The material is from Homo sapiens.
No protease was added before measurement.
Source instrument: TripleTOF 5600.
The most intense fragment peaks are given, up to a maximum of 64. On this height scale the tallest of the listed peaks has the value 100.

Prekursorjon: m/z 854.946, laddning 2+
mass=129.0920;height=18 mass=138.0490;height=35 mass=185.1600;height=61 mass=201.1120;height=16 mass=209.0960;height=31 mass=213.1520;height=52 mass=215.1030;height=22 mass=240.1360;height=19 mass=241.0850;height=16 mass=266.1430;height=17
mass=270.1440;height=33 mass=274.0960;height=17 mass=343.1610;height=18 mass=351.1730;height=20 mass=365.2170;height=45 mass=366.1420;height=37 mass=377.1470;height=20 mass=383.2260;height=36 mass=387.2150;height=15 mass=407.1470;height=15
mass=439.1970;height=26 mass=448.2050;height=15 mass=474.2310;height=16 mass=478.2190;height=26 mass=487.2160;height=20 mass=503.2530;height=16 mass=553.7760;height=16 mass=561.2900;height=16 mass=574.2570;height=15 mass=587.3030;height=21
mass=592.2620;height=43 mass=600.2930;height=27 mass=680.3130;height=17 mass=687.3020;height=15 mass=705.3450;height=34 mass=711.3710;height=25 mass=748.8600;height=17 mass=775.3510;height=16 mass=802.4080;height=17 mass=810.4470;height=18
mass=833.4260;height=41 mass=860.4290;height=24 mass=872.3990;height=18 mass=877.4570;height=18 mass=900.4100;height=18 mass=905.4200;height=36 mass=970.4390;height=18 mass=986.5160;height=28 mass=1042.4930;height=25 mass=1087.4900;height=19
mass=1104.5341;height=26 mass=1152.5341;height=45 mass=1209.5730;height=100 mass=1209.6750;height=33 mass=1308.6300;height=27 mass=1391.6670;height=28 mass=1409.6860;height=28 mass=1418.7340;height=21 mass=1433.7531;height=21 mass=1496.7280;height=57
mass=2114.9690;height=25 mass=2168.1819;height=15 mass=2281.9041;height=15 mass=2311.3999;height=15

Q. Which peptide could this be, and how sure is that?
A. IVSTVGFGDQINKEDS
Confidence: near certain, 99%

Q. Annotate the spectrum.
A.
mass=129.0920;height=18 [?] mass=138.0490;height=35 [?] mass=185.1600;height=61 [a2+] mass=201.1120;height=16 [?] mass=209.0960;height=31 [?] mass=213.1520;height=52 [b2+] mass=215.1030;height=22 [?] mass=240.1360;height=19 [?] mass=241.0850;height=16 [?] mass=266.1430;height=17 [?]
mass=270.1440;height=33 [?] mass=274.0960;height=17 [?] mass=343.1610;height=18 [?] mass=351.1730;height=20 [?] mass=365.2170;height=45 [?] mass=366.1420;height=37 [?] mass=377.1470;height=20 [int. GFGD] mass=383.2260;height=36 [b4-H2O+] mass=387.2150;height=15 [?] mass=407.1470;height=15 [?]
mass=439.1970;height=26 [?] mass=448.2050;height=15 [?] mass=474.2310;height=16 [?] mass=478.2190;height=26 [y4+] mass=487.2160;height=20 [int. NKED] mass=503.2530;height=16 [y9++] mass=553.7760;height=16 [?] mass=561.2900;height=16 [?] mass=574.2570;height=15 [y5-H2O+] mass=587.3030;height=21 [?]
mass=592.2620;height=43 [y5+] mass=600.2930;height=27 [?] mass=680.3130;height=17 [?] mass=687.3020;height=15 [?] mass=705.3450;height=34 [y6+] mass=711.3710;height=25 [?] mass=748.8600;height=17 [y14++] mass=775.3510;height=16 [?] mass=802.4080;height=17 [b15++] mass=810.4470;height=18 [?]
mass=833.4260;height=41 [y7+] mass=860.4290;height=24 [?] mass=872.3990;height=18 [?] mass=877.4570;height=18 [?] mass=900.4100;height=18 [?] mass=905.4200;height=36 [?] mass=970.4390;height=18 [?] mass=986.5160;height=28 [b10-H2O+] mass=1042.4930;height=25 [?] mass=1087.4900;height=19 [?]
mass=1104.5341;height=26 [?] mass=1152.5341;height=45 [y10+] mass=1209.5730;height=100 [y11+] mass=1209.6750;height=33 [?] mass=1308.6300;height=27 [y12+] mass=1391.6670;height=28 [y13-H2O+] mass=1409.6860;height=28 [y13+] mass=1418.7340;height=21 [?] mass=1433.7531;height=21 [?] mass=1496.7280;height=57 [y14+]
mass=2114.9690;height=25 [?] mass=2168.1819;height=15 [?] mass=2281.9041;height=15 [?] mass=2311.3999;height=15 [?]

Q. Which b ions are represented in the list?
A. b2 and b15.

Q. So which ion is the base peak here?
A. The peak at m/z 1209.5730 comes from y11+, that is, the last 11 residues (GFGDQINKEDS), charge 1+.